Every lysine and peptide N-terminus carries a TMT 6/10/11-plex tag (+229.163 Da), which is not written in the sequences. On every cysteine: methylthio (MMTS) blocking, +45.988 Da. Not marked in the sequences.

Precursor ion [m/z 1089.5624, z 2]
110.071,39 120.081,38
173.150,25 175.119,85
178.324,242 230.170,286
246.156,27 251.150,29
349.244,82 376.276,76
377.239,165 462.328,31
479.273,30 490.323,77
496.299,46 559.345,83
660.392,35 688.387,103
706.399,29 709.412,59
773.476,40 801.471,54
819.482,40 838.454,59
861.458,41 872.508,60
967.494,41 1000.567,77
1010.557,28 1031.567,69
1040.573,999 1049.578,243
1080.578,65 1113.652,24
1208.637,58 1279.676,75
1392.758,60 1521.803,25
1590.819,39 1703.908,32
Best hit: FLS[Phospho]ELAQLEENVHLAR (confidence 99%)
Elemental formula: C91[13C]4H154N24[15N]O31P; Share of listed intensity explained: 78%; Cleavages seen: 13 of 15; Protein match: Myomesin 2 (Myom2, Q14BI5); Location: 104-119; Residues the ladder does not order: N11-V12, H13-L14
What each peak is:
m/z 1040.57: prec-H3PO4^2
m/z 230.17: intact tag
m/z 377.24: b1
m/z 688.39: b4-H3PO4
m/z 175.12: y1
m/z 559.35: b3-H3PO4
m/z 349.24: a1
m/z 490.32: b2
m/z 1000.57: b7-H3PO4
m/z 1279.68: y11
m/z 1080.58: y9
m/z 1392.76: y12
m/z 872.51: b6-H3PO4
m/z 709.41: y6
m/z 838.45: y7
m/z 1208.64: y10
m/z 801.47: b5-H3PO4
m/z 496.30: y4
m/z 861.46: b13-H3PO4^2
m/z 967.49: y8
m/z 110.07: Imm-H
m/z 1590.82: y14-H3PO4
m/z 120.08: Imm-F
m/z 1703.91: y15-H3PO4
m/z 462.33: a2
m/z 479.27: y4-NH3
m/z 251.15: internal-HL
m/z 246.16: y2
m/z 1521.80: y13
m/z 1113.65: b8-H3PO4

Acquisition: Derived from Mus musculus. Digest: trypsin. Instrument used: Orbitrap Fusion Lumos.